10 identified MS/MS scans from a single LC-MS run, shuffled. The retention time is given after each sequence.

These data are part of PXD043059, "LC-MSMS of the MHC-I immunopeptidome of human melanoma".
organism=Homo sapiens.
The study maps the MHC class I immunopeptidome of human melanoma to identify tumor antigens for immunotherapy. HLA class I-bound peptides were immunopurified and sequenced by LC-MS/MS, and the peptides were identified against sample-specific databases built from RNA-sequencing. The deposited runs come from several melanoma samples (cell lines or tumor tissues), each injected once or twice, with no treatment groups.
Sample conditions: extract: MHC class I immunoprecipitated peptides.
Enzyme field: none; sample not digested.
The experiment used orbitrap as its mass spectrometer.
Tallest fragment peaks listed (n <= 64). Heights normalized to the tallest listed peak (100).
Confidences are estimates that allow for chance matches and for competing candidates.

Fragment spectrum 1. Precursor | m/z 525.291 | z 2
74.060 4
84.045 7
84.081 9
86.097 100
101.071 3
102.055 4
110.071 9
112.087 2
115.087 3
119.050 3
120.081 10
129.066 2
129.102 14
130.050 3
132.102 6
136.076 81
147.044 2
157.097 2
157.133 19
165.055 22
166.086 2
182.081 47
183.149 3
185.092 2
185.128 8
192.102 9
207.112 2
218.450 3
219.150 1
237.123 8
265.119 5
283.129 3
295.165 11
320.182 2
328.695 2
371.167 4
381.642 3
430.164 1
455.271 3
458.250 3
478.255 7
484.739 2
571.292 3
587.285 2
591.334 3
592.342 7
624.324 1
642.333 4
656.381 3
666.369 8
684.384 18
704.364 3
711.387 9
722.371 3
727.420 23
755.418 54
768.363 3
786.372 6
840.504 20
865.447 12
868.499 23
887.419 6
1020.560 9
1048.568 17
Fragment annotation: 182.081: y1 +Y, 295.165: y2 +L, 865.447: y7, 185.128: b2 +AI, 455.271: b4 +NR, 684.384: b6 +QT, 755.418: b7 +A, 868.499: b8 +L, 666.369: b6-H2O, 157.133: a2, 656.381: a6, 727.420: a7, 840.504: a8, 74.060: immonium T, 84.045: immonium Q-NH3, 86.097: immonium L/I, 101.071: immonium Q, 112.087: immonium R-NH3, 136.076: immonium Y
Peptide candidates: {"AINRQTALY": "confident"}
Elution time: 49.0 minutes

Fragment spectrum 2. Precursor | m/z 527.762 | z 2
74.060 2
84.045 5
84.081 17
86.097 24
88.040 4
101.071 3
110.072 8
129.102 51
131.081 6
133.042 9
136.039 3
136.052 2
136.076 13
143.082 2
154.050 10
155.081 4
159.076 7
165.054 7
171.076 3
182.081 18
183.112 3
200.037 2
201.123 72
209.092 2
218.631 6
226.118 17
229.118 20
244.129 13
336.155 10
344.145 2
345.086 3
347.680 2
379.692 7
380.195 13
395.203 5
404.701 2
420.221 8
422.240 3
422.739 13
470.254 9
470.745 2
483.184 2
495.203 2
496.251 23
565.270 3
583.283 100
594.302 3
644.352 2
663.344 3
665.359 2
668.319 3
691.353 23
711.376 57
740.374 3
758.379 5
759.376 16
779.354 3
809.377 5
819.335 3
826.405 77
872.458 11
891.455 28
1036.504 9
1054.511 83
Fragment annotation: 182.081: y1 +Y, 395.203: y3 +GR, 496.251: y4 +T, 583.283: y5 +S, 711.376: y6 +K, 826.405: y7 +D, 229.118: b2 +DL, 344.145: b3 +D, 565.270: y5-H2O, 347.680: y6-NH3 2+, 809.377: y7-NH3, 404.701: y7-H2O 2+, 88.040: a1, 201.123: a2, 1054.511: prec, 131.081: int(TG-CO), 159.076: int(TG), 244.129: int(DK), 74.060: immonium T, 84.081: immonium K-NH3, 86.097: immonium L/I, 136.076: immonium Y
Peptide candidates: {"DLDKSTGRY": "confident"}
Elution time: 30.2 minutes

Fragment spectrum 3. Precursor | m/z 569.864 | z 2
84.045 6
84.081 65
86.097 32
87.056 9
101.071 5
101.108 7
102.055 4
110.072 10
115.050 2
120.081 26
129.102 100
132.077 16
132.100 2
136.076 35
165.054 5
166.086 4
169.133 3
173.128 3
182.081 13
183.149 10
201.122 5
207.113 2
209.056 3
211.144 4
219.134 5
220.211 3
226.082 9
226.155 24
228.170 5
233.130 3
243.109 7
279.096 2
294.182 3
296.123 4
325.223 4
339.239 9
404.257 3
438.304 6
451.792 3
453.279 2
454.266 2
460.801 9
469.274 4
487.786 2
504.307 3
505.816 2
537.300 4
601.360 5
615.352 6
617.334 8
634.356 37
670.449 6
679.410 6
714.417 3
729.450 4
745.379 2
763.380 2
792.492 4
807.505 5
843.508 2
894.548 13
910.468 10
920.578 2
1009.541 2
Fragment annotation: 132.100: y1 +L, 219.134: y2 +S, 670.449: y6, 505.816: y9 2+ +PKD, 226.155: b2 +KP, 469.274: b4 +KD, 679.410: b6 +PL, 807.505: b7 +K, 404.257: b7 2+, 920.578: b8 +I, 460.801: b8 2+, 504.307: b9 2+ +S, 201.122: y2-H2O, 451.792: b8-H2O 2+, 101.108: a1, 84.081: immonium K-NH3, 86.097: immonium L/I
Peptide candidates: {"KPKDPLKISL": "confident"}
Elution time: 58.8 minutes

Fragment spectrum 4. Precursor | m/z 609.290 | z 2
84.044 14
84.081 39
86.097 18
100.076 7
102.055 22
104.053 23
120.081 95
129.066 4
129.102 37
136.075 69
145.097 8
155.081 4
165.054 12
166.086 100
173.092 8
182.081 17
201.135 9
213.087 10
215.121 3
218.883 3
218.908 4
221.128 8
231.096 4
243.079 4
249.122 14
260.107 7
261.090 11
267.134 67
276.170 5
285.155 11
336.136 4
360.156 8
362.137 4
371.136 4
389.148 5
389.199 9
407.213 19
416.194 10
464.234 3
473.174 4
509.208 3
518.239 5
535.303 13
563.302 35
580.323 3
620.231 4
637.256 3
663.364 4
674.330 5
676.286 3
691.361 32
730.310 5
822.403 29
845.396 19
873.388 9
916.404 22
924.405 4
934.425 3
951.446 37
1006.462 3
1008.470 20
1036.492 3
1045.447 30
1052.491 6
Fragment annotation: 166.086: y1 +F, 267.134: y2 +T, 276.170: b2 +KF, 407.213: b3 +M, 464.234: b4 +G, 563.302: b5 +V, 691.361: b6 +Q, 822.403: b7 +M, 951.446: b8 +E, 1052.491: b9 +T, 249.122: y2-H2O, 509.208: y4-H2O, 924.405: y8-H2O, 389.199: b3-H2O, 674.330: b6-NH3, 934.425: b8-NH3, 518.239: b9-NH3 2+, 535.303: a5, 663.364: a6, 213.087: int(ET-H2O), 231.096: int(ET), 243.079: int(ME-H2O), 260.107: int(QM), 261.090: int(ME), 285.155: int(GVQ), 336.136: int(FMG), 362.137: int(MET), 371.136: int(QME-H2O), 389.148: int(QME), 416.194: int(MGVQ), 84.044: immonium E-H2O, 84.081: immonium K-NH3, 102.055: immonium E, 104.053: immonium M, 120.081: immonium F
Peptide candidates: {"KFMGVQMETF": "confident"}
Elution time: 82.4 minutes

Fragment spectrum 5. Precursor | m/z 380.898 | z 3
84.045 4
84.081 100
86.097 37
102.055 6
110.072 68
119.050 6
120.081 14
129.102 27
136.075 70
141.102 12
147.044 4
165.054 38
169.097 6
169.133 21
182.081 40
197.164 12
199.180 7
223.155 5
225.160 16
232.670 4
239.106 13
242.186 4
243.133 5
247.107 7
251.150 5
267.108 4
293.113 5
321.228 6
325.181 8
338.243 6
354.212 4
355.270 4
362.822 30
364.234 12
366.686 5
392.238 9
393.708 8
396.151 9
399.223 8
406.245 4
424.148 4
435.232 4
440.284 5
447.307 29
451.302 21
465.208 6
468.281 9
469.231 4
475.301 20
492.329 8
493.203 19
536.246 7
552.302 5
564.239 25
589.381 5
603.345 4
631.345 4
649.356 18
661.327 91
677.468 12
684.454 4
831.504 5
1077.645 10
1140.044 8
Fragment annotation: 182.081: y1 +Y, 552.302: y4 +KLE, 649.356: y5 +P, 325.181: y5 2+, 393.708: y6 2+ +H, 242.186: b2 +KL, 355.270: b3 +I, 492.329: b4 +H, 589.381: b5 +P, 293.113: y2-H2O, 631.345: y5-H2O, 225.160: b2-NH3, 338.243: b3-NH3, 169.133: b3-H2O 2+, 475.301: b4-NH3, 364.234: int(LIH), 468.281: int(PKLE), 84.045: immonium E-H2O, 84.081: immonium K-NH3, 86.097: immonium L/I, 102.055: immonium E, 110.072: immonium H, 136.075: immonium Y
Peptide candidates: {"KLIHPKLEY": "confident"}
Elution time: 48.1 minutes

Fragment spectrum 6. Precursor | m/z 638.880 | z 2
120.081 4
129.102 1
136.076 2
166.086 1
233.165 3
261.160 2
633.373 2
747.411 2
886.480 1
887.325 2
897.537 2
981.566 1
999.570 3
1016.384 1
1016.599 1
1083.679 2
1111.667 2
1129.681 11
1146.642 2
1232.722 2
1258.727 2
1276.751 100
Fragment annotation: 166.086: y1 +F, 633.373: y5, 747.411: y6 +N, 1016.599: y8 +IR, 261.160: b2 +IF, 897.537: b7, 1111.667: b9 +TL, 886.480: y7-NH3, 999.570: y8-NH3, 1146.642: y9-NH3, 981.566: b8-NH3, 233.165: a2, 1083.679: a9, 1276.751: prec, 120.081: immonium F
Peptide candidates: {"IFIRNPRTLF": "confident"}
Elution time: 77.9 minutes

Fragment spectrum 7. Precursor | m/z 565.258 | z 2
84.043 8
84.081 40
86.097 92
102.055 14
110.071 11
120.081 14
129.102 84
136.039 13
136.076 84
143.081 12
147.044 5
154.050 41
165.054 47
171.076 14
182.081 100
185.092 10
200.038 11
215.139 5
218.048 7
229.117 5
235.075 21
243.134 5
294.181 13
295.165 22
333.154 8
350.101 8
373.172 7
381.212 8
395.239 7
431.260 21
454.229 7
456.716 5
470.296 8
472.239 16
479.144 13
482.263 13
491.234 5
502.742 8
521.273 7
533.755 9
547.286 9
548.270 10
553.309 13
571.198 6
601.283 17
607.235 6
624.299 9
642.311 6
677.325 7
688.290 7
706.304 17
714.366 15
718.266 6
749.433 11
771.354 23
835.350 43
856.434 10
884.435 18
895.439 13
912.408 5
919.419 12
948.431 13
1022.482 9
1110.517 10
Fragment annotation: 182.081: y1 +Y, 295.165: y2 +L, 895.439: y7, 235.075: b2 +SM(ox), 350.101: b3 +D, 479.144: b4 +E, 607.235: b5 +K, 706.304: b6 +V, 835.350: b7 +E, 948.431: b8 +L, 171.076: b2-CH4SO, 642.311: b6-CH4SO, 688.290: b6-H2O, 771.354: b7-CH4SO, 884.435: b8-CH4SO, 373.172: int(DEK), 470.296: int(KVEL), 472.239: int(DEKV), 84.081: immonium K-NH3, 86.097: immonium L/I, 102.055: immonium E, 136.076: immonium Y
Peptide candidates: {"SM(ox)DEKVELY": "confident"}
Elution time: 54.2 minutes

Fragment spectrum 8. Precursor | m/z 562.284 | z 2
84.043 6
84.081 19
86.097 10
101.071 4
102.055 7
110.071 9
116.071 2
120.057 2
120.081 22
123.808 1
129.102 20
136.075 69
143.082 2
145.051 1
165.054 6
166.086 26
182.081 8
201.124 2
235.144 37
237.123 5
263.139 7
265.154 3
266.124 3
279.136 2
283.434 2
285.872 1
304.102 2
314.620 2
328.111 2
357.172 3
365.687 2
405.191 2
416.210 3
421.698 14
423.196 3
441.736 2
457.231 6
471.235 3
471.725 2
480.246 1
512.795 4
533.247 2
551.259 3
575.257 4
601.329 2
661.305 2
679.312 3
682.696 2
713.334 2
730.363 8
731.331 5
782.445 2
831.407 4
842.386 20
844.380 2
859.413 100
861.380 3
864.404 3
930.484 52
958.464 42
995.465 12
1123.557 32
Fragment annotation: 166.086: y1 +F, 265.154: y2 +V, 995.465: y8, 601.329: b5, 730.363: b6 +E, 365.687: b6 2+, 859.413: b7 +E, 958.464: b8 +V, 713.334: b6-NH3, 357.172: b6-NH3 2+, 842.386: b7-NH3, 421.698: b7-NH3 2+, 471.235: b8-NH3 2+, 930.484: a8, 1123.557: prec, 416.210: int(MRQ), 84.043: immonium E-H2O, 84.081: immonium K-NH3, 101.071: immonium Q, 102.055: immonium E, 120.081: immonium F
Peptide candidates: {"KMRQGEEVF": "confident"}
Elution time: 41.1 minutes

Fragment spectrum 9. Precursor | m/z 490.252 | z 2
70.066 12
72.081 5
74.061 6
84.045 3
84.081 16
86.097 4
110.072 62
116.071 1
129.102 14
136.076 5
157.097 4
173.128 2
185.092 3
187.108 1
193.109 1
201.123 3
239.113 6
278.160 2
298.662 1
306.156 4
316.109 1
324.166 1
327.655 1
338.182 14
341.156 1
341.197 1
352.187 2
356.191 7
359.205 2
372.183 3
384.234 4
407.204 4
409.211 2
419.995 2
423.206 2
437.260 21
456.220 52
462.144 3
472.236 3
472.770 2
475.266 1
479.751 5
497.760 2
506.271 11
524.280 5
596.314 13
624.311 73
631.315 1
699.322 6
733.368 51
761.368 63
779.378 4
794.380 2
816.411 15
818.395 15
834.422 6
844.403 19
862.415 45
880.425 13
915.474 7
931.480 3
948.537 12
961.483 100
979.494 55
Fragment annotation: 356.191: y3 +HTV, 524.280: y5 +PA, 185.092: b2 +SP, 341.197: b3 +R, 456.220: b4 +D, 624.311: b6 +PA, 761.368: b7 +H, 862.415: b8 +T, 201.123: y2-H2O, 338.182: y3-H2O, 506.271: y5-H2O, 324.166: b3-NH3, 372.183: b7-H2O 2+, 844.403: b8-H2O, 157.097: a2, 596.314: a6, 834.422: a8, 979.494: prec, 239.113: int(HT), 306.156: int(PAH), 407.204: int(PAHT), 70.066: immonium P, 72.081: immonium V, 74.061: immonium T, 110.072: immonium H
Peptide candidates: {"SPRDPAHTV": "confident"}
Elution time: 25.5 minutes

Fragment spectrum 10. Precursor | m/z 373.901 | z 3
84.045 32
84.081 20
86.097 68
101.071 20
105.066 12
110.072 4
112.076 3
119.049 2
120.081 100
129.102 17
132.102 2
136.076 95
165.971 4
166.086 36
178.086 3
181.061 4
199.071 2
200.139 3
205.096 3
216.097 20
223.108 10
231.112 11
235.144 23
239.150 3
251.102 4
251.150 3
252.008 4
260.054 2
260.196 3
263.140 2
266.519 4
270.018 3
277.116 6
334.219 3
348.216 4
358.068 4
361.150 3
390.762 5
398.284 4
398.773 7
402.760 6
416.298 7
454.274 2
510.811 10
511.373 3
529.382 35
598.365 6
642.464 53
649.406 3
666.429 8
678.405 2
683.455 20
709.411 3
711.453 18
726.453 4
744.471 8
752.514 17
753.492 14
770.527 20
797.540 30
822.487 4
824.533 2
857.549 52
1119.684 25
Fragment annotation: 132.102: y1 +L, 260.196: y2 +K, 416.298: y3 +R, 529.382: y4 +L, 642.464: y5 +I, 770.527: y6 +Q, 857.549: y7 +S, 510.811: y8 2+ +Y, 263.140: b2 +VY, 398.284: y3-H2O, 200.139: y3-NH3 2+, 511.373: y4-H2O, 753.492: y6-NH3, 235.144: a2, 1119.684: prec, 216.097: int(SQ), 223.108: int(YS-CO), 251.102: int(YS), 84.045: immonium Q-NH3, 84.081: immonium K-NH3, 86.097: immonium L/I, 101.071: immonium Q, 136.076: immonium Y
Peptide candidates: {"VYSQILRKL": "confident"}
Elution time: 64.6 minutes